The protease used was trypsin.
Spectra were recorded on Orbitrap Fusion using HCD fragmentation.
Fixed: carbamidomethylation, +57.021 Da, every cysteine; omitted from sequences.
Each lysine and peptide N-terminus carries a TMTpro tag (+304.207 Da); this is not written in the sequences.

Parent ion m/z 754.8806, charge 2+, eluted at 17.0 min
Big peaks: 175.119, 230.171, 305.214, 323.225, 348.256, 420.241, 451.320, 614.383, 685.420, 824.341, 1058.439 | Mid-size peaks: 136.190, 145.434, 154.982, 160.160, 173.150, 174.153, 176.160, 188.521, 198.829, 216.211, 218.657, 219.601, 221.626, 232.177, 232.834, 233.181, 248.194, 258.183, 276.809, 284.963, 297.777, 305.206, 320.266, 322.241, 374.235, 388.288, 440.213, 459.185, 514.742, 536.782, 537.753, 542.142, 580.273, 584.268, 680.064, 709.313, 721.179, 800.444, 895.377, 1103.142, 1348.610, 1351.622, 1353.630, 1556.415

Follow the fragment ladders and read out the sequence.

The precursor appears at m/z 754.8806 with charge 2+; its neutral mass is 1507.747 Da.

With water plus a proton (19.018) as the starting point, the y ladder from the C-terminus reads:
y1 451.320: +432.302 = K(+304.21)
y2 614.383: +163.063 = Y
y3 685.420: +71.037 = A
y4 800.444: +115.024 = D
MH+ minus the last y ion: 708.31 = residues left unassigned

b series from the N-terminal end, starting value H+ (1.007):
b1 420.241: +419.234 = D with the terminal +304.21
b2 580.273: +160.032 = C(+57.02)
b3 709.313: +129.040 = E
b4 824.341: +115.028 = D
b5 895.377: +71.036 = A
b6 1058.439: +163.062 = Y
From the last b ion to the whole peptide (MH+, less water): 432.30 = K(+304.21)

Matched peptide: DCEDAYK. Calculated mass: 1507.747 Da.

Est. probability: 99%
Explained peaks: 305.214 [whole tag], 420.241 [b1], 451.320 [y1], 580.273 [b2], 614.383 [y2], 685.420 [y3], 709.313 [b3], 800.444 [y4], 824.341 [b4], 895.377 [b5], 1058.439 [b6]